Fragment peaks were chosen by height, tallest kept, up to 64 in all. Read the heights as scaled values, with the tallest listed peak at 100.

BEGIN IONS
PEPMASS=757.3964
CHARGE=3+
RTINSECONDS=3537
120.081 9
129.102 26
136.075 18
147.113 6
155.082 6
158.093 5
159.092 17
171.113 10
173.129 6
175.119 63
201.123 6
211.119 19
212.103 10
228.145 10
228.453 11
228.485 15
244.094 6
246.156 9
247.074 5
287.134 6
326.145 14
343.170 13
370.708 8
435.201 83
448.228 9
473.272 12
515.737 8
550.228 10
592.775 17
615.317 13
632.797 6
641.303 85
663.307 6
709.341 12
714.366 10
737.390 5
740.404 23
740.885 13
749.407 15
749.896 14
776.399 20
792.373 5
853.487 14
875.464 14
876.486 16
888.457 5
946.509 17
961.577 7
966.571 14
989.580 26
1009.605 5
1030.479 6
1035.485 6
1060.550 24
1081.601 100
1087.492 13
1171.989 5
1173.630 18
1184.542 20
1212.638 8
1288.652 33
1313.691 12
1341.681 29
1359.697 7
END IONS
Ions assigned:
175.119	y1
615.317	y6
1030.479	y10
515.737	y10^2
1087.492	y11
1184.542	y12
592.775	y12^2
641.303	y13^2
201.123	b2
876.486	b9
989.580	b10
158.093	y1-17
632.797	y13-17^2
173.129	a2
961.577	a10
Peptide call: LSGPLHTLGIPPGPNCTPAQGSR
Reliability: 0.90
Modifications: none
Share of listed intensity explained: 28%
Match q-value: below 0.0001
Protein match: Kinesin-like protein KIF18B (KIF18B, Q86Y91)
Position in protein: 600-622
Protein's organism: Homo sapiens
Neutral mass: 2269.167 Da
Residues the ladder does not order: L1-S2, G3-G9, P14-T17, P18-S22

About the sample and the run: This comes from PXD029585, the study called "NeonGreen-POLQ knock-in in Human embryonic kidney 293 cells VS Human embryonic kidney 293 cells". This sample is of Homo sapiens origin. Experimental condition: strain: HEK-293T; material: nuclear extract; extract: mNeonGreen-Trap immunoprecipitation. Proteins were digested with trypsin. The spectra come from Orbitrap Exploris 480, and fragmentation was by HCD.